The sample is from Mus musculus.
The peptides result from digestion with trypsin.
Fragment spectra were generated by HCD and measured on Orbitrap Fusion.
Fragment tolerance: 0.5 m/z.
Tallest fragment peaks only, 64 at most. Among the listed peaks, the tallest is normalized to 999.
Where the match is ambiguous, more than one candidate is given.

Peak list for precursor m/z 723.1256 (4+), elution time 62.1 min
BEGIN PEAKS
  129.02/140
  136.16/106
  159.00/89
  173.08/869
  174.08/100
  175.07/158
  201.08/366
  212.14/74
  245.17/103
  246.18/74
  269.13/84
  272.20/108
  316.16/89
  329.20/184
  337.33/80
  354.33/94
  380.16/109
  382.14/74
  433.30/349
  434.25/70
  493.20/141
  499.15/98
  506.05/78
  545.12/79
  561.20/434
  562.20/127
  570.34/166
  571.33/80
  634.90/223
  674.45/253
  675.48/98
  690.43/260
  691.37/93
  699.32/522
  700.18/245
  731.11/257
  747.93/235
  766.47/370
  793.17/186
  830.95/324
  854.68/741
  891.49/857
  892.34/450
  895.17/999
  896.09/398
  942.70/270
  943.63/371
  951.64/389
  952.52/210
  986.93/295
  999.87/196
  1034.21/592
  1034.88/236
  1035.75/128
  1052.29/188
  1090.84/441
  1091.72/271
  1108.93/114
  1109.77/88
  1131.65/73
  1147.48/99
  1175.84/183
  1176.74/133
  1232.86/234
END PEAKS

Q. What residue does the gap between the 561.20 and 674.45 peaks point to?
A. Delta = 113.25; match: leucine or isoleucine (L/I) (residue mass 113.08).

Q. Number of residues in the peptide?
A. Peptide length = 27 residues.

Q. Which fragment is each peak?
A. y1 +R 175.07, y4 +GNS 433.30, y5 +Q 561.20, y6 +L 674.45, y11 1131.65, y14³⁺ +REV 506.05, y19²⁺ 1034.21, y20²⁺ +L 1090.84, y21²⁺ +L 1147.48, y22²⁺ +G 1175.84, y23²⁺ +N 1232.86, y24³⁺ +P 854.68, b2 +TV 201.08, b3 +Q 329.20, b20²⁺ 1052.29, b21²⁺ +L 1108.93, y2-NH3 245.17, a2 173.08, y4 iso1 434.25, y5 iso1 562.20, y6 iso1 675.48

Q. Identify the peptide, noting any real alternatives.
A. TVQPNGLLGEEHVREVATDGLLQGNSR, 0.99

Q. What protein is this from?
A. FK506-binding protein 15 (Fkbp15, Q6P9Q6), residues 1062 to 1088.

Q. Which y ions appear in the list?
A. y1, y4, y5, y6, y11, y14, y19, y20, y21, y22, y23 and y24.

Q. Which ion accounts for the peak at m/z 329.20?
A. What appears at m/z 329.20 is b3, namely the first 3 residues (TVQ), charge 1+.